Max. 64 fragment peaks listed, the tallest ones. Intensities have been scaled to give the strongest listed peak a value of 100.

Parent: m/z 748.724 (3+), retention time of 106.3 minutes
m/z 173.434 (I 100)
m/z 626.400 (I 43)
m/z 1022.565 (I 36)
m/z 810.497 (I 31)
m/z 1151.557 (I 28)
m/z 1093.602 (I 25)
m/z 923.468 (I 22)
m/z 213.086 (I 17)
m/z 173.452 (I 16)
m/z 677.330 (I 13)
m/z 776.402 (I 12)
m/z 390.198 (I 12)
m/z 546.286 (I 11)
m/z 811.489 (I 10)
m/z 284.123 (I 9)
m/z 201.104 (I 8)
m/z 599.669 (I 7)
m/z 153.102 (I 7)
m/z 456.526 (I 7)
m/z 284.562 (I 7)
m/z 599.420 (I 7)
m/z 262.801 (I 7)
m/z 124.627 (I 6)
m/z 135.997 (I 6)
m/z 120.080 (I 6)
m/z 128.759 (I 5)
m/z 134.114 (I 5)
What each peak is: 390.198 = y3, 546.286 = y5, 677.330 = y6, 776.402 = y7, 923.468 = y8, 1151.557 = y10, 626.400 = b6, 1022.565 = b10, 1093.602 = b11, 120.080 = b2-NH3²⁺, 213.086 = int(PD), 284.123 = int(PDA)
Candidate: RVVVTAPSPDAPMFVMGVNEK (confidence 90%)
Modified residues: none | Monoisotopic mass: 2243.1442 Da | Intensity explained: 50% | Backbone bonds with an ion: 8 of 20 | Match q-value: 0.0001 | Protein match: Glyceraldehyde-3-phosphate dehydrogenase, testis-specific (Gapdhs, Q64467) | Protein positions: 221-241 | Order taken from the database: R1-A6, P7-D10, P12-M13, G17-V18, N19-K21

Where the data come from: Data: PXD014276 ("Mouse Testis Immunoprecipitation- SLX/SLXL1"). Species sampled: Mus musculus. Conditions of this sample: material: testis lysate; treatment: SLX/SLXL1 antibody immunoprecipitation. enzyme=trypsin. Fragment ions were generated by HCD.